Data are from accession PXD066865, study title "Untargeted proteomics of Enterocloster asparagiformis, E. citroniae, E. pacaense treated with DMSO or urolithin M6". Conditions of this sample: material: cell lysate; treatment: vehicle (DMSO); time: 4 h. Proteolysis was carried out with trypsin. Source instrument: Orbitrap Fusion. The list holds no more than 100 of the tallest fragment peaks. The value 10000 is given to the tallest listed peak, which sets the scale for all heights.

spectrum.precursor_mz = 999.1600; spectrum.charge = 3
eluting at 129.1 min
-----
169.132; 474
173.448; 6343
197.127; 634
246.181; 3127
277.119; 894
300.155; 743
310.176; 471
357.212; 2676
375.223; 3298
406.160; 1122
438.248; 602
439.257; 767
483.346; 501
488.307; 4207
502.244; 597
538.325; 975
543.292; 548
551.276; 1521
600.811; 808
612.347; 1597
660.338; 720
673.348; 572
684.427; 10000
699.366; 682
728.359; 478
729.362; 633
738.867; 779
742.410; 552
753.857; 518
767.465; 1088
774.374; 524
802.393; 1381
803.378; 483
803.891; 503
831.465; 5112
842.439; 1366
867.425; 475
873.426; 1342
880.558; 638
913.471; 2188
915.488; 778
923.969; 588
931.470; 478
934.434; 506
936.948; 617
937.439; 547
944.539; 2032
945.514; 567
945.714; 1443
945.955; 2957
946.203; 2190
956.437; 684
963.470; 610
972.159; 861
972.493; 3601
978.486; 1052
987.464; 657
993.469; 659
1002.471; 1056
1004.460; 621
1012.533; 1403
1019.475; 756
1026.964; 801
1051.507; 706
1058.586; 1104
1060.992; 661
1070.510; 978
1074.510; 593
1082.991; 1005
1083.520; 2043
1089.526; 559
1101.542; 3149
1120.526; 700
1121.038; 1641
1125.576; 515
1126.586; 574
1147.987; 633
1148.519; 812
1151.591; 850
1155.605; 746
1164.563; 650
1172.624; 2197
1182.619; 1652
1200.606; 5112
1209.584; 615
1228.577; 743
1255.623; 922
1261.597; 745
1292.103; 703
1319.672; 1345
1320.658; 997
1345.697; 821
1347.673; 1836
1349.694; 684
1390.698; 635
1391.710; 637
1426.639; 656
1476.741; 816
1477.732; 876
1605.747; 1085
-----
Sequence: VAETTGKDAVEVFEEAM[Oxidation]NNIM[Oxidation]PVLEVK (very strong)
Chemical formula: C129H211N31O46S2
Calculated mass: 2994.4566 Da
Mass error: +0.5 ppm
Matched intensity: 57%
Bonds covered: 19 of 26
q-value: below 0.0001
Taxon: [Clostridium] asparagiforme
Residues the ladder does not order: V1-E3, G6-D8, P22-V23, V26-K27
What each peak is: [(684.427, "y6"), (831.465, "y7"), (1200.606, "b12"), (488.307, "y4"), (972.493, "b10"), (375.223, "y3"), (1101.542, "b11"), (246.181, "y2"), (357.212, "y3-H2O"), (1172.624, "y10"), (1083.520, "b11-H2O"), (944.539, "y8"), (1347.673, "b13"), (1182.619, "b12-H2O"), (551.276, "b11^2"), (802.393, "b8"), (1319.672, "y11"), (873.426, "b9"), (406.160, "internal-FEE"), (1058.586, "y9"), (767.465, "y7-CH4SO"), (1605.747, "b15"), (1082.991, "b20^2"), (538.325, "internal-PVLEV"), (277.119, "internal-FE"), (1476.741, "b14"), (600.811, "b12^2"), (738.867, "b14^2"), (439.257, "internal-PVLE"), (1155.605, "y10-NH3"), (300.155, "b3"), (660.338, "y11^2"), (993.469, "p-NH3^3"), (1391.710, "y12 M+1"), (1390.698, "y12"), (197.127, "internal-PV"), (502.244, "b5"), (1074.510, "b20-NH3^2"), (803.378, "b15^2"), (169.132, "internal-PV-CO")]